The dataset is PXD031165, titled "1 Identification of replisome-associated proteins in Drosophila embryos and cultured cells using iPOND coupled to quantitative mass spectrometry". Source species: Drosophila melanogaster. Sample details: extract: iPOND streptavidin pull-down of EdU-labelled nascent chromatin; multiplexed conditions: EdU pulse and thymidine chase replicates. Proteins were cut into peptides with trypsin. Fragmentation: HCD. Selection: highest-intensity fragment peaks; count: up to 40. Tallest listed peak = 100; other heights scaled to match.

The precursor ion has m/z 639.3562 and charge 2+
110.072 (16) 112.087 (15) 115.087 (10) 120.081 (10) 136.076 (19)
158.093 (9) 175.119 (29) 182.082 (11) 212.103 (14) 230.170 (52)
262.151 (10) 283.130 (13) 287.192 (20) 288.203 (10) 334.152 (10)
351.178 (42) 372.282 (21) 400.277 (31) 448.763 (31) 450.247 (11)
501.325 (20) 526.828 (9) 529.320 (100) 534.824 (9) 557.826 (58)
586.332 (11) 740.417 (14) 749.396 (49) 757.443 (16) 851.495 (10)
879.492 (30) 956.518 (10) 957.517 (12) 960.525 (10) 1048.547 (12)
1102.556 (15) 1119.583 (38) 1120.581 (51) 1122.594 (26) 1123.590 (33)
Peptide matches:
  [+229.1629]-GIEPNRVTY: 99%
Modified residues: a TMT 6/10/11-plex tag on the N-terminus; Explained intensity: 46%; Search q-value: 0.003; Organism: Drosophila melanogaster; Measured neutral mass: 1276.698 Da; Termini: one end was not made by the enzyme; Residues whose order the peaks leave open: P4-N5
Ions assigned:
182.082	y1
283.130	y2
749.396	y6
287.192	b1
400.277	b2
529.320	b3
740.417	b5
448.763	b6^2+
879.492	b6-NH3
372.282	a2
501.325	a3
112.087	R-NH3 immonium
136.076	Y immonium
230.170	intact tag